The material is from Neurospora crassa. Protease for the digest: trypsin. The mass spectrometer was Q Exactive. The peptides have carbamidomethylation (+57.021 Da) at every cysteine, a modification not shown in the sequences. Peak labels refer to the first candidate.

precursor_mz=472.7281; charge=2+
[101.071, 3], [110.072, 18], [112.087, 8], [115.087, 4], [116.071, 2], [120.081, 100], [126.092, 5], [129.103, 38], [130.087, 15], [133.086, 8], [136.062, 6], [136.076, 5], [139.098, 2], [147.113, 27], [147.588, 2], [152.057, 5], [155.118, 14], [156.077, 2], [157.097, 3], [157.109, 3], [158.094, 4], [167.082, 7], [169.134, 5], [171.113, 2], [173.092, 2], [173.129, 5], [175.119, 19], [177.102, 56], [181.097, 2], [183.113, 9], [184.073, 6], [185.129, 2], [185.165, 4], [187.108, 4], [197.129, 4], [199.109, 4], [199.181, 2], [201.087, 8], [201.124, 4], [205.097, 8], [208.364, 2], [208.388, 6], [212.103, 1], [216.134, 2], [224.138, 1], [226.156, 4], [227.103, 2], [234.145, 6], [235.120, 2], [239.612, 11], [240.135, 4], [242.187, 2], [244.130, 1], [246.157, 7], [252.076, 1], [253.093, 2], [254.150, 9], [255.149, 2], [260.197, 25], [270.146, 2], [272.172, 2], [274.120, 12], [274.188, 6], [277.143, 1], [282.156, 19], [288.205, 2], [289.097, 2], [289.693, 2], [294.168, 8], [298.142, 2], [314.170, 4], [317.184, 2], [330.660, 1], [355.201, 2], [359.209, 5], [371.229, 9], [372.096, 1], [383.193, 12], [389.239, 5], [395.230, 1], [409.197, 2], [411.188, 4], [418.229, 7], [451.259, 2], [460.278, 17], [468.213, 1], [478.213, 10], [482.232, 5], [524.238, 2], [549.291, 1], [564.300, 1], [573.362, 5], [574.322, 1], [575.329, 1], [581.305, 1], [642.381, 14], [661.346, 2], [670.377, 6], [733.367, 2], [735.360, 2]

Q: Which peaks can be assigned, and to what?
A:
120.081 → Imm-F
129.103 → y(1)-H2O
130.087 → y(1)-NH3
147.113 → y(1)
173.092 → AE-CO internal
177.102 → a(2)
185.129 → LA internal
201.087 → AE internal
205.097 → b(2)
242.187 → y(2)-H2O
260.197 → y(2)
274.120 → b(3)-H3PO4
314.170 → LAE internal
371.229 → y(3)-H2O
372.096 → b(3)
389.239 → y(3)
395.230 → y(7)-H3PO4++
460.278 → y(4)
573.362 → y(5)
642.381 → y(6)-H3PO4

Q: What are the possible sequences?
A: GFS(ph)LAELK (prob. 0.99)

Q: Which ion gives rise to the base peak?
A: m/z 120.081 corresponds to Imm-F, i.e. the immonium ion of phenylalanine.